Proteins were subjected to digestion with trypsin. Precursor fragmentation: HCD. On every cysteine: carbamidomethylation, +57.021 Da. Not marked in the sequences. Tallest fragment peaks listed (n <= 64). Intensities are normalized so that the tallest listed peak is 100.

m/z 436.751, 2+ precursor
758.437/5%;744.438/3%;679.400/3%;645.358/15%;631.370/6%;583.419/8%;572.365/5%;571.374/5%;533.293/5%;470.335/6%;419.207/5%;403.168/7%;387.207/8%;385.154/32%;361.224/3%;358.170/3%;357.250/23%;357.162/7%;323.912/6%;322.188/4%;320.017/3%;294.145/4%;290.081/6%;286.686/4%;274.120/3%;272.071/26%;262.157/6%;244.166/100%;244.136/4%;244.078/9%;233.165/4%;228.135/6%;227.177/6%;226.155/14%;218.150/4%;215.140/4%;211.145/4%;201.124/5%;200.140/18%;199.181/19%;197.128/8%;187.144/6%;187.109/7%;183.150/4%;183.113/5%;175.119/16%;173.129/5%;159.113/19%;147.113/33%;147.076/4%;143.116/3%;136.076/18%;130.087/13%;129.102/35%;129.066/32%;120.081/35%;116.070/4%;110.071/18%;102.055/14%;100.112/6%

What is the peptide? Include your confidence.
ECLLIPK, probability 99%

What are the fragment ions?
102.055  a1
129.102  y1-H2O
130.087  y1-NH3
147.113  y1
226.155  y2-H2O
244.166  y2
272.071  b2-H2O
290.081  b2
357.250  y3
385.154  b3-H2O
387.207  int. CLL
403.168  b3
470.335  y4
583.419  y5

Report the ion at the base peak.
m/z 244.166 is y2: the last 2 residues (PK), charge 1+.